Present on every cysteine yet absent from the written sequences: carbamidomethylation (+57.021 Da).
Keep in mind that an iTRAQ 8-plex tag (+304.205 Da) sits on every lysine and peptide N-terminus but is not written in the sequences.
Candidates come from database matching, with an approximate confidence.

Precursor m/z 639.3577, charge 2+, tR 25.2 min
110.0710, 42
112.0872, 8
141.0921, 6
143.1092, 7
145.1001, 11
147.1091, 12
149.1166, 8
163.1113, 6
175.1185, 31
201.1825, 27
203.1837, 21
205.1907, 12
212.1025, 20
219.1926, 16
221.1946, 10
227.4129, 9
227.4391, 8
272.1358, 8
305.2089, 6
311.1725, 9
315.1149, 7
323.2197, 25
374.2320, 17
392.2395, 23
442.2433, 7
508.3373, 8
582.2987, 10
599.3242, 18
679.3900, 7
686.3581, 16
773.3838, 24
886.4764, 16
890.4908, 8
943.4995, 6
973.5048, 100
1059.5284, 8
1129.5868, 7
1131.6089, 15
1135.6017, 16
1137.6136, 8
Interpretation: SISSPNVNR (prob. 0.99)
Modified residues: only the fixed ones
Formula: C46[13C]7H92N17[15N]O18
Cleavages seen: 6 of 8
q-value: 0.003
Order not shown by the fragments: P5-N6, V7-N8
Assignments: [(175.1185, "y1"), (773.3838, "y7"), (392.2395, "b1"), (599.3242, "y5"), (686.3581, "y6"), (886.4764, "y8"), (582.2987, "y5-NH3"), (311.1725, "int(PNV)"), (890.4908, "b6"), (272.1358, "y2-NH3"), (112.0872, "imm R-NH3"), (679.3900, "b4")]

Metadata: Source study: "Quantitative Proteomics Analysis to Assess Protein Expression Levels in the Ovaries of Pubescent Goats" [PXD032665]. Organism of origin: Capra hircus. Experimental condition: strain: Anhui white goat; material: ovary; itraq mix: prepubertal and pubertal ovaries. The proteins had been digested by trypsin. The instrument in this experiment was Q Exactive HF.